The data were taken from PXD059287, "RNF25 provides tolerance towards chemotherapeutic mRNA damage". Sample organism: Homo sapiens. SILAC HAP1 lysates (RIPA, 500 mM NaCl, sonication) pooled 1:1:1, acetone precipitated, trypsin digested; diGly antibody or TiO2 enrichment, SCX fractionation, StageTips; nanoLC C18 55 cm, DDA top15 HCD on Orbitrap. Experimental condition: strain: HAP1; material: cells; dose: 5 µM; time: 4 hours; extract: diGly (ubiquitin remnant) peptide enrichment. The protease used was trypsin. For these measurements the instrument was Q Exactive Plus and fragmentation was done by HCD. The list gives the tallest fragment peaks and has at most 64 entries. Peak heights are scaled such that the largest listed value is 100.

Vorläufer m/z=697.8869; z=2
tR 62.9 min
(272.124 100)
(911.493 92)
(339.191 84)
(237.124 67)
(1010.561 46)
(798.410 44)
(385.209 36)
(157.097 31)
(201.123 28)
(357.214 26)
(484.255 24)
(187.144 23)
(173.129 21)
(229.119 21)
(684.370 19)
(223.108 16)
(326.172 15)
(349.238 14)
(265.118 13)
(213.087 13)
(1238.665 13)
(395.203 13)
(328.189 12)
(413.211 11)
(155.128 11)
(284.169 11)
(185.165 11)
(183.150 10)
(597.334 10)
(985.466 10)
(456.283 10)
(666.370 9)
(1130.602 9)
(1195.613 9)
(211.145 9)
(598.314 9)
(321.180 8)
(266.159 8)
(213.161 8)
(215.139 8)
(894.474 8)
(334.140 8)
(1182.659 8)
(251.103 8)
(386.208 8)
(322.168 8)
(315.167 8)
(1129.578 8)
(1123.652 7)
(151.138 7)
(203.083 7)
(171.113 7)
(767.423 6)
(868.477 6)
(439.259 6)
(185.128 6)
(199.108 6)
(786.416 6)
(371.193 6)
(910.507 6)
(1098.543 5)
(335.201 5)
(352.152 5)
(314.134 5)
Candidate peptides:
- GVDLVLNSLAEEK[+8.0142] [near certain, 99%]
Modifications: a heavy SILAC label on K13
Formula: C54[13C]6H103N13[15N]2O22
Error: +3.5 ppm
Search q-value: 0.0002
From protein: Fatty acid synthase (FASN, P49327)
Observed mass: 1393.759 Da
What each peak is: 155.128 y1 | 157.097 b2 | 173.129 SL-CO internal | 185.128 LA internal | 185.165 LV-CO internal | 201.123 SL internal | 213.161 LV internal | 229.119 DL internal | 266.159 y2-H2O | 272.124 b3 | 284.169 y2 | 315.167 LNS internal | 328.189 VDL internal | 357.214 a4 | 385.209 b4 | 395.203 y3-H2O | 413.211 y3 | 484.255 y4 | 597.334 y5 | 684.370 y6 | 798.410 y7 | 894.474 y8-NH3 | 911.493 y8 | 1010.561 y9 | 1123.652 y10 | 1238.665 y11